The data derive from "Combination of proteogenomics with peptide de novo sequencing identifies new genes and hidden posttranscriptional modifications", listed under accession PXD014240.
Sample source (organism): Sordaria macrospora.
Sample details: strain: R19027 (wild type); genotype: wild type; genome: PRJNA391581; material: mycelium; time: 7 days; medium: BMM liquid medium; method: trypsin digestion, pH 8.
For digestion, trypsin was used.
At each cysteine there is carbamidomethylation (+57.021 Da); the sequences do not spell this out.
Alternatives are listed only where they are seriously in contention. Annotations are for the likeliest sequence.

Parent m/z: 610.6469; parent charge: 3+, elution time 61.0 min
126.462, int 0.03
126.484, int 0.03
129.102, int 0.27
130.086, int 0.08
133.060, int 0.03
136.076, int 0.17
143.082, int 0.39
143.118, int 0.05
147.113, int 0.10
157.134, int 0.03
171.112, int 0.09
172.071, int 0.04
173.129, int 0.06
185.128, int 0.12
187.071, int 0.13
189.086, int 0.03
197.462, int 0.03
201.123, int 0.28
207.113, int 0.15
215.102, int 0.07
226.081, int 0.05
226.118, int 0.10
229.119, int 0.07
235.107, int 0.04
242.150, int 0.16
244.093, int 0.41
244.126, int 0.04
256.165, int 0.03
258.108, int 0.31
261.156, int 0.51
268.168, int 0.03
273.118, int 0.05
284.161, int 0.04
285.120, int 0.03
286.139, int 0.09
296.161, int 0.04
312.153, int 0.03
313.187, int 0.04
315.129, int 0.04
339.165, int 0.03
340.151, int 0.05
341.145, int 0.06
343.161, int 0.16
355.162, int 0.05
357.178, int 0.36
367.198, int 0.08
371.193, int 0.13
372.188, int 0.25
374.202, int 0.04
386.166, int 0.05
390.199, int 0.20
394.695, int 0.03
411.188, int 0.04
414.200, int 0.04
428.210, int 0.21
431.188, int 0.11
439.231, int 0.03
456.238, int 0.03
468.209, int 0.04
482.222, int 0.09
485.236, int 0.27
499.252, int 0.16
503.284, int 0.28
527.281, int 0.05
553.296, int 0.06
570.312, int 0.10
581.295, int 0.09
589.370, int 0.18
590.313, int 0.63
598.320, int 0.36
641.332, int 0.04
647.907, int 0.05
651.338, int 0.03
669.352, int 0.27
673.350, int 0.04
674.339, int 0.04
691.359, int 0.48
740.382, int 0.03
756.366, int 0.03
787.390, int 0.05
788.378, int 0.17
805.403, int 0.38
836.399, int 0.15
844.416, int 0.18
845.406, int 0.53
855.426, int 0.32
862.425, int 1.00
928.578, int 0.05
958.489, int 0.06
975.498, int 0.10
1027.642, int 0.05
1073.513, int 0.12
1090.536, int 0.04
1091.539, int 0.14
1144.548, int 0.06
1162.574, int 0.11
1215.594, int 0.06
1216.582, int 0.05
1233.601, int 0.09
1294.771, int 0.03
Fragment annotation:
mz,ion
147.113,y_1
261.156,y_2
390.199,y_3
503.284,y_4
590.313,y_5
691.359,y_6
805.403,y_7
862.425,y_8
975.498,y_9
1090.536,y_10
581.295,y_11²⁺
673.350,y_13²⁺
844.416,y_16²⁺
143.082,b_2
242.150,b_3
357.178,b_4
485.236,b_5
598.320,b_6
669.352,b_7
740.382,b_8
855.426,b_9
129.102,y_1-H2O
130.086,y_1-NH3
244.126,y_2-NH3
372.188,y_3-H2O
674.339,y_6-NH3
787.390,y_7-H2O
788.378,y_7-NH3
394.695,y_7-NH3²⁺
845.406,y_8-NH3
958.489,y_9-NH3
1073.513,y_10-NH3
1144.548,y_11-NH3
1215.594,y_12-NH3
339.165,b_4-H2O
468.209,b_5-NH3
651.338,b_7-H2O
143.118,int. AV-CO
157.134,int. LA-CO
171.112,int. AV
172.071,int. GN
173.129,int. SL-CO
185.128,int. LA
187.071,int. AD
189.086,int. TS
201.123,int. SL
215.102,int. VD
229.119,int. DL
244.093,int. DQ
256.165,int. LAA
258.108,int. AAD
273.118,int. GNT
286.139,int. AVD
313.187,int. QLA
343.161,int. VDQ
371.193,int. LAAD
414.200,int. AVDQ
Potential peptides:
* AAVDQLAADLGNTSLENK, 0.99
Modified residues: none | Formula: C76H128N22O30 | Matched intensity: 78% | Backbone bonds with an ion: 16 of 17 | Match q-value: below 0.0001 | Protein: Polyadenylate-binding protein (SMACR_03445, A0A8S8ZXM2) | Organism: Sordaria macrospora | Precursor neutral mass: 1828.919 Da | Specificity: one end was not made by the enzyme